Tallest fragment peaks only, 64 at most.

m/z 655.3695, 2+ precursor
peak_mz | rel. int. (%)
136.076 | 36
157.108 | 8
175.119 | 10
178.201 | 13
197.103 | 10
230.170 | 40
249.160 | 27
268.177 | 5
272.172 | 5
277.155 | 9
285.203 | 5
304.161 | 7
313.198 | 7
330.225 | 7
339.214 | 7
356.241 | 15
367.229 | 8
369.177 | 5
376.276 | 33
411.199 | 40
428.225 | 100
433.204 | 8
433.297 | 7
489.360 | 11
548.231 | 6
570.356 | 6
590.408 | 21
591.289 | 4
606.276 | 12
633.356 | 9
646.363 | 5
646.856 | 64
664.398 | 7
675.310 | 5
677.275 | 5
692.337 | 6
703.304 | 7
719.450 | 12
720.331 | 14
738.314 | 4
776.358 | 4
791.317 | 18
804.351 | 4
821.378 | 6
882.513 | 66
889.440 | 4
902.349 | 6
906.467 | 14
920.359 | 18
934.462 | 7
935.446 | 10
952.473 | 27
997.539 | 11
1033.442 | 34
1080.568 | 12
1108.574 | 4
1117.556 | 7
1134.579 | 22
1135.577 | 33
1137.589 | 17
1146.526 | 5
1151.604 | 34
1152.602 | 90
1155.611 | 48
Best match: RGVDYETLK[TMT6plex] [0.99]
Elemental formula: C55[13C]4H97N14[15N]O18 | Theoretical neutral mass: 1308.7241 Da | Precursor error: +0.3 ppm | Explained intensity: 43% | Backbone bonds with an ion: 6 of 8 | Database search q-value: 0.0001 | Source protein: All-trans-retinol 13,14-reductase (Retsat, Q64FW2) | Position in protein: 481-489 | Species: Mus musculus | Measured neutral mass: 1308.724 Da
Assigned peaks:
  136.076 immonium Y
  197.103 b2-NH3+
  230.170 intact tag
  285.203 a3+
  313.198 b3+
  376.276 y1+
  428.225 b4+
  489.360 y2+
  590.408 y3+
  591.289 b5+
  646.363 parent-H2O++
  646.856 parent-NH3++
  692.337 a6+
  703.304 b6-NH3+
  719.450 y4+
  720.331 b6+
  804.351 b7-NH3+
  821.378 b7+
  882.513 y5+
  906.467 a8+
  934.462 b8+
  997.539 y6+

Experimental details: Sampled organism(s): Mus musculus. Experimental condition: run type: fraction series; material: liver; genotype: Hlcs floxed; time: 24 h fasted; tmt mix: eGFP-injected control and iCre-injected Hlcs liver knockout; fraction: 10. For digestion, trypsin was used. Mass spectrometer Orbitrap Fusion Lumos, fragmentation HCD.